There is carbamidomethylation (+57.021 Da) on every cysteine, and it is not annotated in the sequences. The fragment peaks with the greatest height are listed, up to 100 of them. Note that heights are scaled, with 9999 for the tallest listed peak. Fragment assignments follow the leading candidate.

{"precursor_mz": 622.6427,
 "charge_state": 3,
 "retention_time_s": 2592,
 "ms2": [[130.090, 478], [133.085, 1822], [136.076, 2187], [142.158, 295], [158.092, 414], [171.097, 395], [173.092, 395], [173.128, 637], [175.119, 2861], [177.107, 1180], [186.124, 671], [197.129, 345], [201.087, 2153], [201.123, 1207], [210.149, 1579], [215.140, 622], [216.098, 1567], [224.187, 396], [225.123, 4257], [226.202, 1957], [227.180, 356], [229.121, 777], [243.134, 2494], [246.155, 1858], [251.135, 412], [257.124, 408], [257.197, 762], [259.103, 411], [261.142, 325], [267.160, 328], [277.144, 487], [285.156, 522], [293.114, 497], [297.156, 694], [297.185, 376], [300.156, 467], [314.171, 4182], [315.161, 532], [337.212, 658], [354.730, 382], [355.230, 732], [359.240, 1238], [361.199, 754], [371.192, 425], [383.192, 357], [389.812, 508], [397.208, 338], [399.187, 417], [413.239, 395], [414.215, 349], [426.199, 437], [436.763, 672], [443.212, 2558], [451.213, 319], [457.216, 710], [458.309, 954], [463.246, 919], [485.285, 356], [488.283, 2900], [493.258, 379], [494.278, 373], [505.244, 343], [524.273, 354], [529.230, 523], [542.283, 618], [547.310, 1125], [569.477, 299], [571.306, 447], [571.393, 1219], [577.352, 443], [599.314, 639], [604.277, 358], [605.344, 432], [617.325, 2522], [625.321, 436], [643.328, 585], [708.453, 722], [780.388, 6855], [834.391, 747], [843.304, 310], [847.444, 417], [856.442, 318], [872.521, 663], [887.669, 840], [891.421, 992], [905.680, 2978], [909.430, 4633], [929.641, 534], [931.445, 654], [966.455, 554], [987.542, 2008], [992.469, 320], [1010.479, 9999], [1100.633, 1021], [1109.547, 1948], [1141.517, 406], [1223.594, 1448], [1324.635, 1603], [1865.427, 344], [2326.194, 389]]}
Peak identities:
mz,ion
175.119,y1 +R
246.155,y2 +A
359.240,y3 +L
488.283,y4 +E
617.325,y5 +E
780.388,y6 +Y
909.430,y7 +E
1010.479,y8 +T
1109.547,y9 +V
1223.594,y10 +N
1324.635,y11 +T
243.134,b2 +(+42.01)-SI
314.171,b3 +A
443.212,b4 +E
542.283,b5 +V
643.328,b6 +T
856.442,b8 +NV
158.092,y1-17
599.314,y5-18
891.421,y7-18
992.469,y8-18
225.123,b2-18
524.273,b5-18
625.321,b6-18
215.140,a2
173.092,AE-28 internal
173.128,VT-28 internal
201.087,AE internal
201.123,VT internal
216.098,TN internal
293.114,EY internal
300.156,AEV internal
413.239,IAEV internal
136.076,Y immonium
Best match: (+42.01)-SIAEVTNVTEYEELAR, 99%
Mods: acetylation on the N-terminus | Chemical formula: C80H128N20O31 | Calculated monoisotopic mass: 1864.9054 Da | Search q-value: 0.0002

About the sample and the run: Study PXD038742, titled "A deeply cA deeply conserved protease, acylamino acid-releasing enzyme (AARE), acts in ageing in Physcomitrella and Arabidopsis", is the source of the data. Recorded for this sample: organism: Physcomitrella patens. Digestion was done with trypsin. The instrument was Q Exactive.